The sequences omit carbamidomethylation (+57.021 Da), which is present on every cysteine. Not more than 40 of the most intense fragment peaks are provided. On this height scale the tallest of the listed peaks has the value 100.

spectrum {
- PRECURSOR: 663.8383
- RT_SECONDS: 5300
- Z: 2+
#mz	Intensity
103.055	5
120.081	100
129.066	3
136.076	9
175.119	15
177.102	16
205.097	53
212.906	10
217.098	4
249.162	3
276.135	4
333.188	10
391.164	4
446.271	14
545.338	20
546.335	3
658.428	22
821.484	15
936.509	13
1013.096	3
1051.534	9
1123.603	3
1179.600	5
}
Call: FGADDYLVLSAR [confident, 99%]
Monoisotopic mass: 1325.6616 Da | Precursor error: +0.4 ppm | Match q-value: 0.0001 | Observed mass: 1325.662 Da
Peak labels: F immonium 120.08, internal GA 129.07, Y immonium 136.08, y1 175.12, a2 177.10, b2 205.10, b3 276.14, y3 333.19, b4 391.16, y4 446.27, y5 545.34, y6 658.43, y7 821.48, y8 936.51, y9 1051.53, y11 1179.60

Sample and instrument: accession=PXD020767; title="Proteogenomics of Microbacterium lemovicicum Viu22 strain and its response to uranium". Organism(s): Microbacterium sp. LEw-1055. The sample: strain: Viu22. Proteolysis: trypsin. Spectra from Q Exactive HF.